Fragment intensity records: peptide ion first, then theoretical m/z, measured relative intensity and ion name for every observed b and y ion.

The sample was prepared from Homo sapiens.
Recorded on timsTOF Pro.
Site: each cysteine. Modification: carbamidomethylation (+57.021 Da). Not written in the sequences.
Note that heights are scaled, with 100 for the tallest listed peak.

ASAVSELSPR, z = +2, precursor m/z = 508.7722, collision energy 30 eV
(272.172,50)[y2] (359.204,42)[y3] (472.288,57)[y4]
(601.330,52)[y5] (688.362,40)[y6] (787.431,32)[y7]
(858.468,100)[y8]

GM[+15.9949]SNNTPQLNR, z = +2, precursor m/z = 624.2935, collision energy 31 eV
(289.162,25)[y2] (402.246,29)[y3] (520.182,14)[b5]
(530.305,16)[y4] (621.230,15)[b6] (627.357,100)[y5]
(728.405,22)[y6] (842.448,27)[y7] (846.341,20)[b8]
(956.491,13)[y8] (1043.523,12)[y9]

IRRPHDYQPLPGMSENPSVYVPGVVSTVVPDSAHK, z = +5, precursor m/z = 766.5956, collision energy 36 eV
(355.209,31)[y3] (388.220,38)[b6²⁺] (426.294,4)[b3]
(426.732,4)[y8²⁺] (442.241,29)[y4] (520.772,41)[y10²⁺]
(533.781,43)[b8²⁺] (557.268,39)[y5] (582.307,41)[b9²⁺]
(638.849,65)[b10²⁺] (654.321,100)[y6] (696.878,70)[y14²⁺]
(715.886,36)[b12²⁺] (753.389,38)[y7] (775.432,17)[b6]
(781.406,53)[b13²⁺] (824.922,26)[b14²⁺] (827.944,48)[y16²⁺]
(852.457,49)[y8] (877.478,41)[y17²⁺] (889.444,51)[b15²⁺]
(946.465,87)[b16²⁺] (953.505,25)[y9] (1038.508,36)[b18²⁺]
(1040.537,30)[y10] (1088.042,30)[b19²⁺] (1139.605,28)[y11]
(1163.607,46)[b9] (1169.573,48)[b20²⁺] (1219.108,27)[b21²⁺]
(1392.748,19)[y14]

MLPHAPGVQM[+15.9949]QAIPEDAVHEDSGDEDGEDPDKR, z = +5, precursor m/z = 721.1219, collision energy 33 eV
(303.214,100)[y2] (408.696,60)[y7²⁺] (466.209,67)[y8²⁺]
(515.294,33)[y4] (539.762,45)[b10²⁺] (550.281,42)[b5]
(603.792,55)[b11²⁺] (630.321,66)[y5] (647.333,79)[b6]
(782.306,41)[y14²⁺] (803.423,6)[b8] (816.385,37)[y7]
(850.835,14)[y15²⁺] (931.412,28)[y8] (931.482,46)[b9]
(951.466,33)[b18²⁺] (1078.517,20)[b10] (1319.535,43)[y12]

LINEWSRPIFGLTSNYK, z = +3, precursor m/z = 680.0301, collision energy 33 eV
(227.175,53)[b2] (424.219,31)[y3] (511.251,54)[y4]
(612.299,36)[y5] (691.875,26)[y12²⁺] (743.372,50)[b6]
(782.404,39)[y7] (849.436,100)[y14²⁺] (864.957,63)[b15²⁺]
(899.473,19)[b7] (906.457,34)[y15²⁺] (929.473,20)[y8]
(962.999,38)[y16²⁺] (1139.609,37)[y10]

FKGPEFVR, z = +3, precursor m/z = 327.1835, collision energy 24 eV
(274.187,66)[y2] (333.192,66)[b3] (421.256,100)[y3]
(550.298,72)[y4] (559.287,61)[b5] (647.351,61)[y5]
(704.373,78)[y6]

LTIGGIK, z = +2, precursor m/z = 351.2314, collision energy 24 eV
(215.139,50)[b2] (374.240,32)[y4] (442.266,80)[b5]
(487.324,100)[y5] (588.372,48)[y6]

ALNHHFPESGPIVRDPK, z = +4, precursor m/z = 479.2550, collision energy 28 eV
(244.166,46)[y2] (412.753,58)[y7²⁺] (436.230,54)[b4]
(515.294,14)[y4] (573.289,6)[b5] (594.283,42)[b11²⁺]
(614.362,100)[y5] (720.358,97)[b6] (727.446,30)[y6]
(824.499,16)[y7] (881.520,7)[y8] (968.552,34)[y9]
(1097.595,71)[y10] (1194.648,42)[y11]

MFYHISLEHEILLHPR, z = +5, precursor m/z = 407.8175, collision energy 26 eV
(272.172,100)[y2] (409.231,57)[y3] (439.266,11)[y7²⁺]
(507.796,17)[y8²⁺] (511.244,12)[b8²⁺] (522.315,39)[y4]
(572.317,21)[y9²⁺] (579.238,13)[b4] (579.774,3)[b9²⁺]
(635.399,48)[y5] (644.295,9)[b10²⁺] (672.375,18)[y11²⁺]
(692.323,8)[b5] (728.917,29)[y12²⁺] (748.483,35)[y6]
(797.447,7)[y13²⁺] (877.525,46)[y7] (892.439,9)[b7]
(1014.584,11)[y8] (1021.481,10)[b8] (1143.627,17)[y9]

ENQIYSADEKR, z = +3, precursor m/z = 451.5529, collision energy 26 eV
(303.214,58)[y2] (309.664,64)[y5²⁺] (353.180,87)[y6²⁺]
(372.151,7)[b3] (432.257,71)[y3] (434.712,79)[y7²⁺]
(547.283,22)[y4] (618.321,47)[y5] (705.353,100)[y6]
(868.416,44)[y7] (981.500,31)[y8]

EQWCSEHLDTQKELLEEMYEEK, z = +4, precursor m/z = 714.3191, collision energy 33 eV
(276.155,93)[y2] (284.634,47)[y4²⁺] (405.198,72)[y3]
(444.188,59)[b3] (479.180,67)[b7²⁺] (568.261,96)[y4]
(699.302,63)[y5] (707.788,100)[b11²⁺] (720.850,51)[y11²⁺]
(828.344,56)[y6] (835.403,44)[y13²⁺] (892.899,65)[b14²⁺]
(892.917,73)[y14²⁺] (949.459,11)[y15²⁺] (957.352,52)[b7]
(957.387,49)[y7] (1013.962,8)[b16²⁺] (1017.988,92)[y16²⁺]
(1070.471,31)[y8] (1183.555,46)[y9] (1312.598,50)[y10]

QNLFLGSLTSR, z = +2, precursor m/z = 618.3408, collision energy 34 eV
(243.109,47)[b2] (356.193,28)[b3] (363.199,35)[y3]
(476.283,19)[y4] (503.261,24)[b4] (563.315,22)[y5]
(620.336,100)[y6] (733.420,39)[y7] (880.489,62)[y8]
(993.573,26)[y9]

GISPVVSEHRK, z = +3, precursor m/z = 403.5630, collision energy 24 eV
(440.273,100)[y3] (476.272,99)[y8²⁺] (519.788,49)[y9²⁺]
(569.315,54)[y4] (656.347,67)[y5] (755.416,51)[y6]
(854.484,55)[y7]